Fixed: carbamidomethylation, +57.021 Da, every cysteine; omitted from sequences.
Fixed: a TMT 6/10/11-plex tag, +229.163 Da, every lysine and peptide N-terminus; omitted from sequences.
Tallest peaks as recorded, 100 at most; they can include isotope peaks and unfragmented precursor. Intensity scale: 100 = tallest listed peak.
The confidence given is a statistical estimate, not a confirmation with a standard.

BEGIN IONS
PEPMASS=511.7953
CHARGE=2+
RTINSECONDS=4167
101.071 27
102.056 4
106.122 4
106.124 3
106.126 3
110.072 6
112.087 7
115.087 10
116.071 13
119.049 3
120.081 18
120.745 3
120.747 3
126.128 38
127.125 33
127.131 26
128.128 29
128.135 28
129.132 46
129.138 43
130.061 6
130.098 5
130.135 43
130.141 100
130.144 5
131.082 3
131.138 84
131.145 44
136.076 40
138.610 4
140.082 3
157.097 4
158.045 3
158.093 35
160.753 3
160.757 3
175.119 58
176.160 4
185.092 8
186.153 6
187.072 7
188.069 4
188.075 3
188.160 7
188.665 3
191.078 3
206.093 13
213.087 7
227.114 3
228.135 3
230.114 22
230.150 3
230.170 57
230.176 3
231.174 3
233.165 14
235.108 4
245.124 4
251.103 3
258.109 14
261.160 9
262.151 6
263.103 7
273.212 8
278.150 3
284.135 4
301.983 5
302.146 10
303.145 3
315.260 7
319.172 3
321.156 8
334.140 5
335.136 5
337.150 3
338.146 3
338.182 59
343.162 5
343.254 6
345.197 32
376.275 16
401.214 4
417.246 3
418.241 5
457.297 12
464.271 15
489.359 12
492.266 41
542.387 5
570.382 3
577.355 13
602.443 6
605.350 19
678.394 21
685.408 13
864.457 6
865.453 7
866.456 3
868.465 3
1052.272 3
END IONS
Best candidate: DFIVGSR
ID confidence: 99%
Lower-ranked matches: none found
Modified residues: only the fixed ones | Precursor mass error: +0.1 ppm | Bond coverage: 6 of 6 | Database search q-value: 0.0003 | From protein: LP13385p (Dmel\CG2116, Q9W3J9) | Location: 76-82 | Neutral mass: 1021.576 Da
Fragment assignments: 112.09 immonium R-17, 120.08 immonium F, 126.13 tag reporter, 127.13 tag reporter, 127.13 tag reporter, 128.13 tag reporter, 128.14 tag reporter, 129.13 tag reporter, 129.14 tag reporter, 130.14 tag reporter, 130.14 tag reporter, 130.14 tag reporter, 131.14 tag reporter, 131.15 tag reporter, 158.09 y1-17, 175.12 y1, 230.17 tag ion, 231.17 tag ion M+1, 245.12 y2-17, 262.15 y2, 302.15 y3-17, 319.17 y3, 345.20 b1, 401.21 y4-17, 417.25 internal FIVG, 418.24 y4, 464.27 a2, 492.27 b2, 577.36 a3, 605.35 b3, 678.39 y6

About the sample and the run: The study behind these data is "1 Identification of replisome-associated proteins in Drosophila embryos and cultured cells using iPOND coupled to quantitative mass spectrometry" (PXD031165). Sample from Drosophila melanogaster. Recorded for this sample: material: whole embryos; time: 3-5 h after egg laying (post-MZT); extract: iPOND streptavidin pull-down of EdU-labelled nascent chromatin; multiplexed conditions: EdU pulse and thymidine chase replicates. The sample was digested using trypsin. Fragmentation mode: HCD.